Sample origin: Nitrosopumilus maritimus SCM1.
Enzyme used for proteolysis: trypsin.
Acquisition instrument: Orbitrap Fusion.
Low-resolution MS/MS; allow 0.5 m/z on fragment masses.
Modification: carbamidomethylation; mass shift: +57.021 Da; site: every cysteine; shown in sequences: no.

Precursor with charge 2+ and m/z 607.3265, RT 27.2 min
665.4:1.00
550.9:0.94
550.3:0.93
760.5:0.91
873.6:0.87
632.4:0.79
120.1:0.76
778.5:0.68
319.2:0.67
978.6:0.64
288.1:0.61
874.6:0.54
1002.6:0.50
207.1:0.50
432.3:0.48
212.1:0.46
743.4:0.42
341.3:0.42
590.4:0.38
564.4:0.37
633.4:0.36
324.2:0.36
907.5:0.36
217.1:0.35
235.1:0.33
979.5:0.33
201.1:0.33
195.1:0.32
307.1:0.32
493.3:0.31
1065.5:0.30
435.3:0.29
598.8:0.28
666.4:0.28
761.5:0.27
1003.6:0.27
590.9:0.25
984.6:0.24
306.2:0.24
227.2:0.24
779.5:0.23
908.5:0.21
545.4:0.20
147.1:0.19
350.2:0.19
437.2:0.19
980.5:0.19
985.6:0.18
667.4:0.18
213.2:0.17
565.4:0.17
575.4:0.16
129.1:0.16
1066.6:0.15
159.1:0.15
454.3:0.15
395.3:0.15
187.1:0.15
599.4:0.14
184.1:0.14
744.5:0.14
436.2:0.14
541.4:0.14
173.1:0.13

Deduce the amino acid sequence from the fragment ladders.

Charge 2+ and m/z 607.3265 put the neutral mass of the precursor at 1212.638 Da.

With water plus a proton (19.018) as the starting point, the y ladder from the C-terminus reads:
y1 147.1: +128.1 = K/Q
y3 319.2: +172.1 = possibly A + T, or D + G
y4 432.3: +113.1 = L/I
y5 545.4: +113.1 = L/I
y6 632.4: +87.0 = S
y7 760.5: +128.1 = K/Q
y8 873.6: +113.1 = L/I
y9 1002.6: +129.0 = E
Mass difference, last y ion to MH+: 211.0 = possibly N + P

From a start of one proton (1.007), the b ions read from the N-terminal end:
b2 212.1: +211.1 = possibly N + P
b3 341.3: +129.2 = E
b4 454.3: +113.0 = L/I

The steps fix <211.1>EL(K/Q)SLL<172.1>(K/Q), where a mass stands for residues that they leave open. L stands for leucine or isoleucine, which have the same mass.

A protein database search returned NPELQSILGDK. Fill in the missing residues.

211.1 = NP (calculated 211.096)
172.1 = GD (calculated 172.048)
Total: 1212.635 Da calculated, 1212.638 Da from the precursor.

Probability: 99%
Peaks accounted for: 129.1 is y1-18 | 147.1 is y1 | 184.1 is a2 | 195.1 is b2-17 | 212.1 is b2 | 319.2 is y3 | 324.2 is b3-17 | 341.3 is b3 | 432.3 is y4 | 437.2 is b4-17 or y8^2 | 454.3 is b4 | 541.4 is y10-18^2 | 545.4 is y5 | 550.3 is y10^2 | 564.4 is b5-18 | 565.4 is b5-18 iso1 | 632.4 is y6 | 633.4 is y6 iso1 | 760.5 is y7 | 761.5 is y7 iso1 | 873.6 is y8 | 874.6 is y8 iso1 | 984.6 is y9-18 | 1002.6 is y9 | 1003.6 is y9 iso1